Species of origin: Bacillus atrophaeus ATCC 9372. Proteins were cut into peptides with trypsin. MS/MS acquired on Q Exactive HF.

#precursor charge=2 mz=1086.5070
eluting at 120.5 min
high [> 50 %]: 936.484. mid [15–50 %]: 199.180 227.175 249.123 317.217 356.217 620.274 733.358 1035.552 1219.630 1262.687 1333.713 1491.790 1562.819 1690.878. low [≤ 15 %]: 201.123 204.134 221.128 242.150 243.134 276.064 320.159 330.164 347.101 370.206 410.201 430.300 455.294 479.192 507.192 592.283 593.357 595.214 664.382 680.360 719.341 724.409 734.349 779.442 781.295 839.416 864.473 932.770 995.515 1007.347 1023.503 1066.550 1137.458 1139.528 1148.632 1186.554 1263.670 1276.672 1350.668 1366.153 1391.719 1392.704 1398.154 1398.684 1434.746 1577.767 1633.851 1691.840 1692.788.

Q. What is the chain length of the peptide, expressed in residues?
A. A total of 18 residues.

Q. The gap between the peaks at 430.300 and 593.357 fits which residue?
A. Peak-to-peak difference 163.057; matches tyrosine (Y), residue mass 163.063.

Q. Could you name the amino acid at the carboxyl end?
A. Lysine, written K.

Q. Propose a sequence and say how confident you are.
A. TFAC[Carbamidomethyl]DWENIVPDMYILGK - 99%

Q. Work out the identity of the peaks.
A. 204.134 y2, 317.217 y3, 430.300 y4, 593.357 y5, 724.409 y6, 936.484 y8, 1035.552 y9, 1148.632 y10, 1262.687 y11, 1391.719 y12, 249.123 b2, 320.159 b3, 595.214 b5, 781.295 b6, 1137.458 b9, 1007.347 b8-NH3, 221.128 a2, 199.180 IL-CO internal, 227.175 IL internal, 276.064 C[Carbamidomethyl]D internal, 347.101 AC[Carbamidomethyl]D internal, 507.192 PDMY internal, 620.274 PDMYI internal, 733.358 PDMYIL internal
Likely interfering peptide: ALQGLGAAGTGPIAMALSADLFK/2 at m/z 1087.09, with 370.206 b4, 680.360 y6, 995.515 y9, 1066.550 y10, 1333.713 y13, 1491.790 y15, 1562.819 y16, 1633.851 y17, 1690.878 y18